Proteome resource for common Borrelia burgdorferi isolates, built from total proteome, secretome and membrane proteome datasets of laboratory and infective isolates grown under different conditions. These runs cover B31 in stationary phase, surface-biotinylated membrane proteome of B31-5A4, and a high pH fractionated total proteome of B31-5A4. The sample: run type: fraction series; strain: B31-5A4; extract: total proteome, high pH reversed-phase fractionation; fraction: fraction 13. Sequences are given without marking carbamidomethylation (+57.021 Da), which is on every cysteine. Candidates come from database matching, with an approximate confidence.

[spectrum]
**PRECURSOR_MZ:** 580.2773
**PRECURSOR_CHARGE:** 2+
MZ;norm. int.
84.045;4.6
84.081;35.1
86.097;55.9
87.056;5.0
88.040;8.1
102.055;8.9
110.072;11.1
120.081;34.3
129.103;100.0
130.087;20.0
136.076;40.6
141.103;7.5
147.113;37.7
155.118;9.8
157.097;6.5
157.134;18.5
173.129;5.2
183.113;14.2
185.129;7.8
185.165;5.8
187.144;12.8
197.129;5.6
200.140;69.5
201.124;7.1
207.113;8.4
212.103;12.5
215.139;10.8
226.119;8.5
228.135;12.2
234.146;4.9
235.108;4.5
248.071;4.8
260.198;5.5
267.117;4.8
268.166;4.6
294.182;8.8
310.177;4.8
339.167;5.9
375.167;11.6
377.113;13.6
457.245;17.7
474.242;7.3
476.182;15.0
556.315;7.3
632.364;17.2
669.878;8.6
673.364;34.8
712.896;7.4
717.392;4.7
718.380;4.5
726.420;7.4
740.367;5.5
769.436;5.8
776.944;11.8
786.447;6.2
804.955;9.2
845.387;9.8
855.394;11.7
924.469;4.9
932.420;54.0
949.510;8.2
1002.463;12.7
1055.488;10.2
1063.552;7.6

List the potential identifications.
NISCEVYFK
Conf.: near certain, 99%
Lower-ranked matches: none in contention

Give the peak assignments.
147.113 -> y1; 294.182 -> y2; 457.245 -> y3; 556.315 -> y4; 845.387 -> y6; 932.420 -> y7; 228.135 -> b2; 129.103 -> y1-18; 130.087 -> y1-17; 87.056 -> a1; 200.140 -> a2; 377.113 -> internal-SCE; 476.182 -> internal-SCEV; 84.045 -> imm(E-18); 84.081 -> imm(K-17); 86.097 -> imm(L/I); 102.055 -> imm(E); 120.081 -> imm(F); 136.076 -> imm(Y)

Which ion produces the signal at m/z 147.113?
The identity of the m/z 147.113 peak is y1: the last residue (K), charge 1+.